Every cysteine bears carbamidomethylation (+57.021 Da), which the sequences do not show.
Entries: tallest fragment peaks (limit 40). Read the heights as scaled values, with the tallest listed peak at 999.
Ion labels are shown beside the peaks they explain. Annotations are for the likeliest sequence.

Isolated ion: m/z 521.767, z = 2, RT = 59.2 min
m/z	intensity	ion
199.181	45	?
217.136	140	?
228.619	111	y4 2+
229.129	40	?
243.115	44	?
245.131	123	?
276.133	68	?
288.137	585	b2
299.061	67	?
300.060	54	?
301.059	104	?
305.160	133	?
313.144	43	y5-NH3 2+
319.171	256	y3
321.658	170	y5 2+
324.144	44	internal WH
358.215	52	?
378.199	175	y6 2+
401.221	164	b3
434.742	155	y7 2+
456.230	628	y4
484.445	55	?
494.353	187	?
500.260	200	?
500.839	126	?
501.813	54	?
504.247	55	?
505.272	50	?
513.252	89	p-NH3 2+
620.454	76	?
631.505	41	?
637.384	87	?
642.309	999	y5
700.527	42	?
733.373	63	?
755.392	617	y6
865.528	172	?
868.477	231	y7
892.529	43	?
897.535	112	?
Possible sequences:
- [Carbamyl]-MLLWHGSR | near certain, 99%
Theoretical neutral mass: 1041.5178 Da
From protein: Poly [ADP-ribose] polymerase 2 (PARP2, Q9UGN5)
Location: 424-431
Precursor neutral mass: 1041.519 Da
Order not fixed by the main ion series: G6-R8

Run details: organism=Homo sapiens. Protease: trypsin. Fragmented by HCD.